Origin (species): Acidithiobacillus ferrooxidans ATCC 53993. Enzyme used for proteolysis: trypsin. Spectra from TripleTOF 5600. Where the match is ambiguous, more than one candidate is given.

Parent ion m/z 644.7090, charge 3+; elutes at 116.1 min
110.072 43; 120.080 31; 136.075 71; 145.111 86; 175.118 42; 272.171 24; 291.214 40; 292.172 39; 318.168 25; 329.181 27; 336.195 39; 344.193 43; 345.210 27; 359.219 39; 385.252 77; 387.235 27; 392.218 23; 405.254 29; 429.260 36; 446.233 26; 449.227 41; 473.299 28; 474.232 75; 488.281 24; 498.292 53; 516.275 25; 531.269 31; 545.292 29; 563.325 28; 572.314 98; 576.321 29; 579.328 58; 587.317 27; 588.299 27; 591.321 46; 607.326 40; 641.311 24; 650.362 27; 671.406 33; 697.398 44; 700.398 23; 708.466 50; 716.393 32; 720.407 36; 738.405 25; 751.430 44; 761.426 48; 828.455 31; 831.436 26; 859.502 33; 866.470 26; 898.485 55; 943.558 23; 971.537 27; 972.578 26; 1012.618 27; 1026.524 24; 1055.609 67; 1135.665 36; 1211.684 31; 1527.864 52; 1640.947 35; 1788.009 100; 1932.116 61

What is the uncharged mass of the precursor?
A neutral mass of 1931.105 Da follows from (m/z − 1.00728) × 3.

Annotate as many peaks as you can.
mz,ion
175.118,y1 +R
272.171,y2 +P
607.326,y5 +PTH
720.407,y6 +L
671.406,y12^2
1527.864,y14 +GE
1640.947,y15 +L
292.172,b1 +[iTRAQ4plex]-F
405.254,b2 +L
591.321,b4 +GE
761.426,b6 +LG
1055.609,y9-NH3
1211.684,y11-NH3
563.325,a4
1932.116,prec
110.072,immonium H
120.080,immonium F

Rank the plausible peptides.
1. [iTRAQ4plex]-FLGELGVPVRLPTHPR - secure

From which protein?
Ribonuclease R (vacB, B7JBZ2), residues 508 to 523.

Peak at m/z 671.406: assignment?
The ion observed at m/z 671.406 is y12^2. It represents the last 12 residues (LGVPVRLPTHPR), charge 2+.